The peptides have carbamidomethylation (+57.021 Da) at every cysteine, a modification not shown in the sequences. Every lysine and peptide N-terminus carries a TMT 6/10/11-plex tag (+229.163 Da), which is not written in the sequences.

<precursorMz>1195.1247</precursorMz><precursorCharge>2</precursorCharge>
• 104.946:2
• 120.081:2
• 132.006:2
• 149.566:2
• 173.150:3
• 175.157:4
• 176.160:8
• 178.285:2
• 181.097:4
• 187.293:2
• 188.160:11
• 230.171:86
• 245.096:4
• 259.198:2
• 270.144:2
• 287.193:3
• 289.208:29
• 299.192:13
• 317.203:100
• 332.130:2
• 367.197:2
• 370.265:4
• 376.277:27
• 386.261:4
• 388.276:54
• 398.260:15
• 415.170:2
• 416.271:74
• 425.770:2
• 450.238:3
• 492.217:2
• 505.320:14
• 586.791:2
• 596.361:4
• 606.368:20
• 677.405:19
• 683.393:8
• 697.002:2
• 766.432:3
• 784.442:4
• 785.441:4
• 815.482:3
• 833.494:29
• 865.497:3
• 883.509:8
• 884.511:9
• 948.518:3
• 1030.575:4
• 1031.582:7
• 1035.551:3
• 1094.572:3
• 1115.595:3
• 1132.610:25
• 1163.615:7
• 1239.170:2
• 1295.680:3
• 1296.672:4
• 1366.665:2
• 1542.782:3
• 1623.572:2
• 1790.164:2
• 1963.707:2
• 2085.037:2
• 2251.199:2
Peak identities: immonium F = 120.08, whole tag = 230.17, int(PM[+15.9949]) = 245.10, a1 = 289.21, b1 = 317.20, int(PM[+15.9949]S) = 332.13, y1 = 376.28, a2 = 388.28, b2-H2O = 398.26, b2 = 416.27, y2 = 505.32, b4-CH4SO = 596.36, y3 = 606.37, y4 = 677.41, b5-CH4SO = 683.39, b6-CH4SO = 784.44, b6-CH4SO isotope = 785.44, y6-H2O = 815.48, y6 = 833.49, b7-CH4SO = 883.51, b7-CH4SO isotope = 884.51, y7 = 948.52, b8-CH4SO = 1030.58, y8 = 1035.55, b8 = 1094.57, y9 = 1132.61, y10 = 1295.68, y10 isotope = 1296.67
Match: SVPM[+15.9949]STVFYPSDGVATEK, firm
Modifications: oxidation on M4
Molecular formula: C101[13C]8H171N21[15N]2O34S
Theoretical neutral mass: 2388.2289 Da
Error: +2.5 ppm
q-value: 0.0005
From protein: Transketolase (Tkt, P40142)
Location: 439-456
Order not shown by the fragments: P3-F8, G13-V14

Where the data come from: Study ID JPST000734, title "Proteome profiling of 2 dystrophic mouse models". Sample origin: Mus musculus. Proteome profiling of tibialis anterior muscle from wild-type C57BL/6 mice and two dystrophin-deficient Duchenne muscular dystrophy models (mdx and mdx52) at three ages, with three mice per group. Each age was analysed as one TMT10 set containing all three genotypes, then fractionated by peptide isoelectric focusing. Recorded for this sample: strain: C57BL/6 background; material: tibialis anterior muscle; health: mixed: healthy and Duchenne muscular dystrophy models; time: 80 weeks of age; multiplexed genotypes: wild type, mdx, mdx52 (3 mice each); fraction: IEF fraction 45. Proteins were digested with trypsin. MS/MS on Q Exactive, fragmentation by HCD.